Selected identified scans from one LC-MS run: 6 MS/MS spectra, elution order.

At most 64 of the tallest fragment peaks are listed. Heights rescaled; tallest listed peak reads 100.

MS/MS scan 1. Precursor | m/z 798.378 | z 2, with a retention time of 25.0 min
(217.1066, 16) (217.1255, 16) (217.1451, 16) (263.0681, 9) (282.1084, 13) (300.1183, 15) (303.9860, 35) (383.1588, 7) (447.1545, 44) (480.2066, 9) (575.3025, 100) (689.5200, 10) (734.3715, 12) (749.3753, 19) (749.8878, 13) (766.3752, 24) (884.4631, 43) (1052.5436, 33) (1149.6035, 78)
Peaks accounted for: 263.07 [DM[Oxidation] internal]; 282.11 [b3-H2O]; 300.12 [b3]; 383.16 [b4-CH4SO]; 447.15 [b4]; 480.21 [b5-CH4SO]; 575.30 [y11^2+]; 766.38 [precursor-CH4SO^2+]; 884.46 [y8]; 1052.54 [y10]; 1149.60 [y11]
Candidate sequences:
- SPDM[Oxidation]PPAPAQQSTPR | 0.90
Bond coverage: 4 of 14; Organism: Bos taurus; Observed mass: 1594.741 Da

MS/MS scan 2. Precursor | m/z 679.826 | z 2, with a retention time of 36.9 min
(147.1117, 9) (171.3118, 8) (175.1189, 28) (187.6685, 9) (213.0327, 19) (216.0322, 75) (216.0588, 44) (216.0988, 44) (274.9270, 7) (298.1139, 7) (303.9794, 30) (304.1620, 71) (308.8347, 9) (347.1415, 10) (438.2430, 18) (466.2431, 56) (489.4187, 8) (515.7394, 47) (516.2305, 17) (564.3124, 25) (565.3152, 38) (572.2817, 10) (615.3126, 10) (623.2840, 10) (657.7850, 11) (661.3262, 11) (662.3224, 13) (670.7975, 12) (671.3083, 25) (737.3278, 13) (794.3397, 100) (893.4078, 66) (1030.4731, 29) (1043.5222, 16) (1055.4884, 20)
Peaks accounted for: 175.12 [y1]; 216.10 [b2]; 304.16 [y2]; 466.24 [b4]; 515.74 [y9^2+]; 565.32 [b5]; 572.28 [y10^2+]; 623.28 [y5]; 671.31 [precursor-NH3^2+]; 737.33 [y6]; 794.34 [y7]; 893.41 [y8]; 1030.47 [y9]; 1055.49 [b10]
Candidate sequences:
- TNLHVGNGFDER | 0.99
Bond coverage: 8 of 11; Organism: Bos taurus; Observed mass: 1357.637 Da

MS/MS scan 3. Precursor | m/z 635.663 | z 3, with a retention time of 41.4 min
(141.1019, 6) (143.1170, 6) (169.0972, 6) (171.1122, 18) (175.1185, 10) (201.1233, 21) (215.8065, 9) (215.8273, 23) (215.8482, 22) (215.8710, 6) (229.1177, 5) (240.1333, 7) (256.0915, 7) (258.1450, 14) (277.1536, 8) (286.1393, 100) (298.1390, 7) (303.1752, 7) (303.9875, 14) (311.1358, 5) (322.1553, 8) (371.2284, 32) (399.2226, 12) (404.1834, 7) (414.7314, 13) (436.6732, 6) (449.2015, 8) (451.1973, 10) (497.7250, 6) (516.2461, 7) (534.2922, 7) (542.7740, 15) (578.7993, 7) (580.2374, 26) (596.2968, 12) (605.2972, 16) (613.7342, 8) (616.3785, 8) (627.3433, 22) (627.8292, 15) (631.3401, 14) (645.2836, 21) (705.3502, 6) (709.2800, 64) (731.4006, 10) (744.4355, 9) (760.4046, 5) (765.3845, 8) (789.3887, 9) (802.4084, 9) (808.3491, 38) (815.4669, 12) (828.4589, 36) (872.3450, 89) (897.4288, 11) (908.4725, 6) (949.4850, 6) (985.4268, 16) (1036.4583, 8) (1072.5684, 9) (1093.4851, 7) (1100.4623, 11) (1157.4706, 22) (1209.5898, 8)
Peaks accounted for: 175.12 [y1]; 303.18 [y2]; 414.73 [y7^2+]; 578.80 [y10^2+]; 616.38 [y5]; 731.40 [y6]; 802.41 [b8-H2O]; 828.46 [y7]
Candidate sequences:
- EEKPPAPAEQPDVTLQR | 0.90
Bond coverage: 6 of 16; Organism: Bos taurus; Observed mass: 1903.967 Da
Probable co-eluting peptide: LGDLYEEEM[Oxidation]R, 2+, precursor 635.79. Ions: 171.11 [b2]; 286.14 [b3]; 322.16 [y2]; 399.22 [b4]; 451.20 [y3]; 580.24 [y4]; 709.28 [y5]; 872.35 [y6]; 985.43 [y7]; 1157.47 [y9]

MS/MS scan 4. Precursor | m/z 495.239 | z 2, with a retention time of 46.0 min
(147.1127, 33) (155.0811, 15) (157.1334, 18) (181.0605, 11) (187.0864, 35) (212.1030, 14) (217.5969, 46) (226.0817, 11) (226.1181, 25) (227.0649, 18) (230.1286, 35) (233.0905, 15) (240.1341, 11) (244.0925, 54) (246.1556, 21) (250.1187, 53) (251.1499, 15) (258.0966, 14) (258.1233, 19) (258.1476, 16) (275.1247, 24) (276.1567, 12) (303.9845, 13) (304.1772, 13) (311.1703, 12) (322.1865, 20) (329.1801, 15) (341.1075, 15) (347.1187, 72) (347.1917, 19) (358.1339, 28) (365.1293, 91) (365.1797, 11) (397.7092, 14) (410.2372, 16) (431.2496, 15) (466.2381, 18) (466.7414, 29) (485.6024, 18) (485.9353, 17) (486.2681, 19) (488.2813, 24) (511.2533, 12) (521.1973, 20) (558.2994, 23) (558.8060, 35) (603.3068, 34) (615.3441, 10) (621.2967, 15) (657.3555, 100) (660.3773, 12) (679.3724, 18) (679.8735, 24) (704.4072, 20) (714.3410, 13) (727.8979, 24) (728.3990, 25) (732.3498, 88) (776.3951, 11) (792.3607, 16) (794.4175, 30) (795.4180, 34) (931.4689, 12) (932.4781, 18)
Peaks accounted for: 230.13 [a2]; 246.16 [y2]; 258.12 [b2]; 488.28 [y4]; 603.31 [y5]; 714.34 [y6-H2O]; 732.35 [y6]
Candidate sequences:
- AWEDLEAR | 0.90
Bond coverage: 4 of 7; Organism: Bos taurus; Observed mass: 988.463 Da
Probable co-eluting peptide: DQNYPGAIAIHHPNVAEK, 4+, precursor 494.25. Ions: 147.11 [y1]; 244.09 [b2]; 276.16 [y2]; 347.19 [y3]; 358.13 [b3]; 521.20 [b4]; 657.36 [y6]; 794.42 [y7]; 931.47 [y8]

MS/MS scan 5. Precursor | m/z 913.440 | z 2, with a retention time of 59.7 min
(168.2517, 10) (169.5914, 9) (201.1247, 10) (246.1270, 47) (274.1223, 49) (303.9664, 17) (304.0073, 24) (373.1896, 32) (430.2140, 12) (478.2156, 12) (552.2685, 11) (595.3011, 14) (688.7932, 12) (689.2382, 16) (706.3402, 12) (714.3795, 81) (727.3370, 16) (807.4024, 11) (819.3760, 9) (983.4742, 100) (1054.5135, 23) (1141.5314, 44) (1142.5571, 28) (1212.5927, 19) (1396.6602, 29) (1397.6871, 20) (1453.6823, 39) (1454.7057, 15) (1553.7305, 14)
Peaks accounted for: 246.13 [a2]; 274.12 [b2]; 373.19 [b3]; 430.21 [b4]; 714.38 [y6]; 727.34 [y15^2+]; 983.47 [y9]; 1054.51 [y10]; 1141.53 [y11]; 1212.59 [y12]; 1396.66 [y14]; 1453.68 [y15]
Candidate sequences:
- C[Carbamidomethyl]LVGPSASAPGDPEELAR | 0.90
Bond coverage: 8 of 17; Observed mass: 1824.865 Da

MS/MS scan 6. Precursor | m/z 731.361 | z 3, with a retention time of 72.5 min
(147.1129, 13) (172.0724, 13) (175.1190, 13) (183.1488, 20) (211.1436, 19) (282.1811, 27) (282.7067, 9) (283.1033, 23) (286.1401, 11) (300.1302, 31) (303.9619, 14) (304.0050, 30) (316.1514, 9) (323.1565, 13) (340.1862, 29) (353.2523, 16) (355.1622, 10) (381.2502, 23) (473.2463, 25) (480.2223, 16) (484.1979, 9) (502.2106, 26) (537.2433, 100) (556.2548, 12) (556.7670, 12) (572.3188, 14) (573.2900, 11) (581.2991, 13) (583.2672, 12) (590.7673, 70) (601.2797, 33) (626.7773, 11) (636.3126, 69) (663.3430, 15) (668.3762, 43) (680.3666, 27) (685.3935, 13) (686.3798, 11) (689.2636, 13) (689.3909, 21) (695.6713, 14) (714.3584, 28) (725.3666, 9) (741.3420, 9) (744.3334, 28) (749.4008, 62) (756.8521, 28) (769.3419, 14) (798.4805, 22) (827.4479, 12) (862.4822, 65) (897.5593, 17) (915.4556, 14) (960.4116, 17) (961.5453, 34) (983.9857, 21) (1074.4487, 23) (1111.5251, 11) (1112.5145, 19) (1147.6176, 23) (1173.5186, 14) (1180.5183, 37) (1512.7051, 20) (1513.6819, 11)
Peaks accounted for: 172.07 [b2]; 175.12 [y1]; 283.10 [b3-NH3]; 300.13 [b3]; 581.30 [b6]; 663.34 [b7-NH3]; 680.37 [b7]; 744.33 [y6]; 756.85 [y13^2+]; 960.41 [y8]; 1074.45 [y9]; 1173.52 [y10]; 1512.71 [y13]
Candidate sequences:
- NGQPLAVPLEVNSEGYM[Oxidation]TTR | 0.90
Bond coverage: 9 of 19; Organism: Bos taurus; Observed mass: 2191.061 Da
Probable co-eluting peptide: SDIGEVILVGGM[Oxidation]TR, 2+, precursor 731.88. Ions: 316.15 [b3]; 480.22 [y4]; 502.21 [b5]; 537.24 [y5]; 601.28 [b6]; 636.31 [y6]; 749.40 [y7]; 827.45 [b8]; 862.48 [y8]; 961.55 [y9]; 1147.62 [y11]

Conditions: Source species: Bos taurus. Tissue homogenised with beads, protein extracted and digested with the PreOmics iST kit; peptides in 3% acetonitrile/0.1% formic acid analysed by label-free nanoLC-MS/MS on an M-Class UPLC coupled to a Q Exactive HF-X; MaxQuant/Andromeda search. Sample details: material: hypothalamic arcuate nucleus. Enzymatic digestion was performed using trypsin. Fragmentation method: HCD.